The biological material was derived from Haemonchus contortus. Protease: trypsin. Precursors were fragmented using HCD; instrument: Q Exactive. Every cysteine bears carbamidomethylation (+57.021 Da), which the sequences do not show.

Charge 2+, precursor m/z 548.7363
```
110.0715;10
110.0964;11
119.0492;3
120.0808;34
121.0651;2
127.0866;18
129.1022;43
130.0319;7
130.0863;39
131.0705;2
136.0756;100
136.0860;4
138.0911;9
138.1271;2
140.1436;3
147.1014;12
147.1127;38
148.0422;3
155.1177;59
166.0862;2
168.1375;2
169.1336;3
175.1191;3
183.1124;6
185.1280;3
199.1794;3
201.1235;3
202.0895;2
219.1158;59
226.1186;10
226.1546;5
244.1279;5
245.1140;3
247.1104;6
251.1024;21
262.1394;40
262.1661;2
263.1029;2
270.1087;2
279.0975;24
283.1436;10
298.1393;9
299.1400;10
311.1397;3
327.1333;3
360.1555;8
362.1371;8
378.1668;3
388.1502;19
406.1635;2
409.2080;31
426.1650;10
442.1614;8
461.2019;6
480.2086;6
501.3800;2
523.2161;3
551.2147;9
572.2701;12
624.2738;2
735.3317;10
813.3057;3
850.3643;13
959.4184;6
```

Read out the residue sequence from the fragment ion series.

The precursor is at m/z 548.7363, its charge is 2+, and its neutral mass is 1095.458 Da.

y series from the C-terminal end, starting value H2O + H+ (19.018):
y1 147.1127: +128.0949 = K
y2 262.1394: +115.0267 = D
y3 409.2080: +147.0686 = F
y4 572.2701: +163.0621 = Y
y5 735.3317: +163.0616 = Y
y6 850.3643: +115.0326 = D
Gap from the last y ion to MH+: 246.10 = a gap that may be M(+15.99) + V (this step gives no order)

b-ion ladder, read starting at the N-terminus, from a single proton (1.007):
b2 247.1104: +246.1031 = a gap that may be M(+15.99) + V (this step gives no order)
b3 362.1371: +115.0267 = D

Sequence with mass gaps: (246.1031 Da)DYYFDK.

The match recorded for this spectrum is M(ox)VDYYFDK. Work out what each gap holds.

- M(ox)V: calculated 246.104, observed 246.1031
The whole peptide comes to 1095.458 Da, against 1095.458 measured.

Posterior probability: 99%
Labelled peaks: {"Imm-F": 120.0808, "y1-H2O": 129.1022, "y1-NH3": 130.0863, "Imm-Y": 136.0756, "y1": 147.1127, "b2-CH4SO": 183.1124, "a2": 219.1158, "y2-H2O": 244.1279, "y2-NH3": 245.1140, "b2": 247.1104, "internal DY-CO": 251.1024, "y2": 262.1394, "internal FD": 263.1029, "internal DY": 279.0975, "internal YF-CO": 283.1436, "b3-CH4SO": 298.1393, "internal YY-CO": 299.1400, "internal YF": 311.1397, "internal YY": 327.1333, "b3": 362.1371, "internal VDY": 378.1668, "y3": 409.2080, "internal YFD": 426.1650, "internal DYY": 442.1614, "b4-CH4SO": 461.2019, "y4": 572.2701, "y5": 735.3317, "y6": 850.3643}